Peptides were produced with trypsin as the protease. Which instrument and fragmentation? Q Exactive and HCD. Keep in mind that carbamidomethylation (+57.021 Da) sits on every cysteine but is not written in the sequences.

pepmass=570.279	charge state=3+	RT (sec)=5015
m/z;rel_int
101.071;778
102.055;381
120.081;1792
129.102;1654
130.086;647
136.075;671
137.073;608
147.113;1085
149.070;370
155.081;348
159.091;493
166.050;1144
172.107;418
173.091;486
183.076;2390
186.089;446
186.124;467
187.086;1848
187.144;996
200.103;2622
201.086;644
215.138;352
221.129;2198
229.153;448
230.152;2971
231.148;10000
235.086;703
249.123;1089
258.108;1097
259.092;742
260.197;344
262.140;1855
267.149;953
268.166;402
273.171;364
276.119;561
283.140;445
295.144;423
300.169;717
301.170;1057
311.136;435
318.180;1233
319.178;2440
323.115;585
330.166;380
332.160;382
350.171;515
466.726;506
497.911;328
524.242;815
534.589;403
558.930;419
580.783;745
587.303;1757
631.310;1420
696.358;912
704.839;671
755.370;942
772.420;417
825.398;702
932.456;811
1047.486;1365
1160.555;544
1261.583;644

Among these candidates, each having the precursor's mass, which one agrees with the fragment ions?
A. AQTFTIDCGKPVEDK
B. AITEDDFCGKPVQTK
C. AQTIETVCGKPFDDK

Answer A: AQTFTIDCGKPVEDK. b and y ions matched in the spectrum: 14 for A, 1 for B and 6 for C.

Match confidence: 99%
Matched peaks: 147.113 [y1], 262.140 [y2], 587.303 [y5], 772.420 [y7], 932.456 [y8], 466.726 [y8^2+], 1047.486 [y9], 524.242 [y9^2+], 1160.555 [y10], 580.783 [y10^2+], 631.310 [y11^2+], 704.839 [y12^2+], 755.370 [y13^2+], 200.103 [b2], 129.102 [y1-H2O], 130.086 [y1-NH3], 187.086 [y3-H2O^2+], 183.076 [b2-NH3], 283.140 [b3-H2O], 172.107 [a2], 330.166 [int(TID)], 332.160 [int(TFT-H2O)], 350.171 [int(TFT)], 101.071 [immonium Q], 102.055 [immonium E], 120.081 [immonium F]